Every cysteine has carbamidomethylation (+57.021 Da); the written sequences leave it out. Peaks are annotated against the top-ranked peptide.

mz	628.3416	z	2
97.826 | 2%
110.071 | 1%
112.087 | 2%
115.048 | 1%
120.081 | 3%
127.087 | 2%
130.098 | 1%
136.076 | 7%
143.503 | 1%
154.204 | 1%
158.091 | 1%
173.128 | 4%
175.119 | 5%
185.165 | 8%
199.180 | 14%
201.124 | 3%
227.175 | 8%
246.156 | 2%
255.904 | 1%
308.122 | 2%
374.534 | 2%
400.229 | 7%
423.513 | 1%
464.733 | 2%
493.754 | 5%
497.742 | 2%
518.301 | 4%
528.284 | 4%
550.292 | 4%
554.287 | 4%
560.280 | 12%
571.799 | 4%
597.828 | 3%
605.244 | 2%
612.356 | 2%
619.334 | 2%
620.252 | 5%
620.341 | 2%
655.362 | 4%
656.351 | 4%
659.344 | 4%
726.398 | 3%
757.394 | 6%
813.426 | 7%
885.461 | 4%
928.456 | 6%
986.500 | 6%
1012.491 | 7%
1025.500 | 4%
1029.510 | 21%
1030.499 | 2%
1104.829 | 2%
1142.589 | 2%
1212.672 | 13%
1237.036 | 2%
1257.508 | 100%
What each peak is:
y(1) +R	175.12
y(2) +A	246.16
y(4) +TK[Carbamyl]	518.30
y(5) +H	655.36
y(6) +A	726.40
y(7) +S	813.43
y(8) +D	928.46
y(8)++	464.73
y(9) +T	1029.51
y(10) +L	1142.59
y(10)++	571.80
b(2) +IL	227.18
y(1)-NH3	158.09
y(3)-NH3	400.23
a(2)	199.18
parent-H2O++	619.33
imm. H	110.07
imm. R-NH3	112.09
Possible identities: {"ILTDSAHTK[Carbamyl]AR": "fairly high"}
Modifications: carbamylation on K9 | Formula: C52H90N18O18 | Monoisotopic mass: 1254.6680 Da | Backbone bonds with an ion: 9 of 10 | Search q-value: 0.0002 | From protein: Aspartokinase (lysC, O69077) | Protein positions: 102-112 | Order not shown by the fragments: T8-K9

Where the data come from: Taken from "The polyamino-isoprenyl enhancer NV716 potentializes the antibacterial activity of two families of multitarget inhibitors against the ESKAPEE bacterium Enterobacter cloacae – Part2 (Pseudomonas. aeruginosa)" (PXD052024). Sample organism: Pseudomonas aeruginosa BWHPSA046. Sample details: strain: PAO1; material: total cell lysate; extract: streptavidin enrichment of desthiobiotin-clicked proteins. Proteins were proteolysed with trypsin. The instrument in this experiment was Q Exactive Plus. Fragment m/z values are singly charged equivalents where a charge could be assigned, and as recorded otherwise.